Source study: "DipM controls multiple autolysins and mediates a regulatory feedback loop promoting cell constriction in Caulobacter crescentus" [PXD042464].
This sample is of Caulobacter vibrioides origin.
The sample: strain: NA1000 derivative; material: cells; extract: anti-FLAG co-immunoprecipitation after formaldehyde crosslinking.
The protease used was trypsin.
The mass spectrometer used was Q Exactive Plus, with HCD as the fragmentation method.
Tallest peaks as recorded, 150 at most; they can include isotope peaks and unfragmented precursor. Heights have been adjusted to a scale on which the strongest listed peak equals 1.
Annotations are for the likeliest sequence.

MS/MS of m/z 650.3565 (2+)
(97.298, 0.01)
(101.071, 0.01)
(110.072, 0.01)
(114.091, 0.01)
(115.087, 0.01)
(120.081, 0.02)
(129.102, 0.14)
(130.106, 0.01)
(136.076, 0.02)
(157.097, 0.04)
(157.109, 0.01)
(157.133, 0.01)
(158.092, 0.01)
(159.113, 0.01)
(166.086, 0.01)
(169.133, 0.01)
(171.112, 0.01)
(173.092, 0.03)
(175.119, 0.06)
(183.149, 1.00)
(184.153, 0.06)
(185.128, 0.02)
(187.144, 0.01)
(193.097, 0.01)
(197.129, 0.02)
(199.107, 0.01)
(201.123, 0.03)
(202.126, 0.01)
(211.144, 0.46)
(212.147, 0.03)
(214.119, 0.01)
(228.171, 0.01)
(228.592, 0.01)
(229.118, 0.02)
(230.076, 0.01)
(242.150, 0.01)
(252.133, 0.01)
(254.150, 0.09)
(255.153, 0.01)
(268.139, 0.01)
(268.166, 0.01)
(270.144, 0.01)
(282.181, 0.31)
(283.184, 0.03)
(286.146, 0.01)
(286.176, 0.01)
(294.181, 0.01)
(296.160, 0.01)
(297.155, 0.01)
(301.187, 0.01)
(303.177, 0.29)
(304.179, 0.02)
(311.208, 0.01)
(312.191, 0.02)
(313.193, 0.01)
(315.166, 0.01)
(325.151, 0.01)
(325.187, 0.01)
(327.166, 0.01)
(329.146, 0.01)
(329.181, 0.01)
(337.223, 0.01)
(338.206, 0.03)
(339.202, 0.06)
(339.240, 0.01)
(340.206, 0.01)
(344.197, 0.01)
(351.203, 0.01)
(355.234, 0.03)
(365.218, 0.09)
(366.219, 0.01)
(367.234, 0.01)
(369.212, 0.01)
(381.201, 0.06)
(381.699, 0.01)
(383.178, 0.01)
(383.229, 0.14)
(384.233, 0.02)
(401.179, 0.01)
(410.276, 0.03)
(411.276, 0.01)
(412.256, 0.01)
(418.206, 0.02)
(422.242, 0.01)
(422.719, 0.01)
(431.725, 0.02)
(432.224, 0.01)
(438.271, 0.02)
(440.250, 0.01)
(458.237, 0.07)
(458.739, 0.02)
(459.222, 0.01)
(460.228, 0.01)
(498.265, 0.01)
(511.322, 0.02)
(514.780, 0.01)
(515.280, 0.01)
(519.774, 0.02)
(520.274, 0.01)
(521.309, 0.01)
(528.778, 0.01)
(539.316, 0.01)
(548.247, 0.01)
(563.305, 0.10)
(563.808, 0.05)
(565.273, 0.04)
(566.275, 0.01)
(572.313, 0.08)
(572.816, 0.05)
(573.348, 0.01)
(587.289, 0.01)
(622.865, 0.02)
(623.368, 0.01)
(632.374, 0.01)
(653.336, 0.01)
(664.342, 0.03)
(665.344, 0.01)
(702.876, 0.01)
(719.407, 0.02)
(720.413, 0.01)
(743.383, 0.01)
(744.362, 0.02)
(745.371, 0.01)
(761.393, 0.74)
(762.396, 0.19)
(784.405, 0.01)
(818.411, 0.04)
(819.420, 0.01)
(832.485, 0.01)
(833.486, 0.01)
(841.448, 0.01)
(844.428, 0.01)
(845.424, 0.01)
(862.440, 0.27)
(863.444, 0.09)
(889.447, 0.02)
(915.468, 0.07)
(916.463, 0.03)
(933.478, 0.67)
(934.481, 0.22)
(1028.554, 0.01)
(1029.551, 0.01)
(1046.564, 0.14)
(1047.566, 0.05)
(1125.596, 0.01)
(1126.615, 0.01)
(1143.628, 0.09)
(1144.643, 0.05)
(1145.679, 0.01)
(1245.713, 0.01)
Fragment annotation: imm(F) = 120.081, a2 = 129.102, a2 isotope = 130.106, b2 = 157.097, y1-H2O = 157.109, internal IA-CO = 157.133, y1-NH3 = 158.092, internal VP-CO = 169.133, internal TP-CO = 171.112, internal AT = 173.092, y1 = 175.119, internal PI-CO = 183.149, internal PI-CO isotope = 184.153, internal IA = 185.128, internal VP = 197.129, internal TP = 199.107, internal PI = 211.144, internal PI isotope = 212.147, internal ATP-H2O = 252.133, b3 = 254.150, b3 isotope = 255.153, internal IAT-H2O = 268.166, internal ATP = 270.144, internal PIA = 282.181, internal PIA isotope = 283.184, internal IAT = 286.176, y3 = 303.177, y3 isotope = 304.179, a4 = 339.240, internal PVF = 344.197, b4 = 367.234, internal ATPV = 369.212, y7 2+ = 381.201, y7 2+ isotope = 381.699, internal PIAT = 383.229, internal PIAT isotope = 384.233, y4-NH3 = 401.179, a5 = 410.276, a5 isotope = 411.276, y4 = 418.206, y8-H2O 2+ = 422.719, y8 2+ = 431.725, y8 2+ isotope = 432.224, b5 = 438.271, y9-H2O 2+ = 458.237, y9-H2O 2+ isotope = 458.739, internal PVFD = 459.222, internal PVFD isotope = 460.228, a6 = 511.322, y10-H2O 2+ = 514.780, y10-H2O 2+ isotope = 515.280, b6-H2O = 521.309, b6 = 539.316, y5-NH3 = 548.247, y11-H2O 2+ = 563.305, y11-H2O 2+ isotope = 563.808, y5 = 565.273, y5 isotope = 566.275, y11 2+ = 572.313, y11 2+ isotope = 572.816, y6 = 664.342, y6 isotope = 665.344, y7-H2O = 743.383, y7-NH3 = 744.362, y7-NH3 isotope = 745.371, y7 = 761.393, y7 isotope = 762.396, y8-H2O = 844.428, y8-H2O isotope = 845.424, y8 = 862.440, y8 isotope = 863.444, y9-H2O = 915.468, y9 = 933.478, y9 isotope = 934.481, y10-H2O = 1028.554, y10-H2O isotope = 1029.551, y10 = 1046.564, y10 isotope = 1047.566, b12 = 1125.596
Proposed peptide: GVPIATPVFDGAR
Reliability: 0.99
PTMs: none
Chemical formula: C59H94N16O17
Calculated mass: 1298.6983 Da
Explained intensity: 87%
From protein: DNA-directed RNA polymerase subunit beta (rpoB, B8GZW7)
Position in protein: 1193-1205
Species: Caulobacter vibrioides
Neutral mass: 1298.698 Da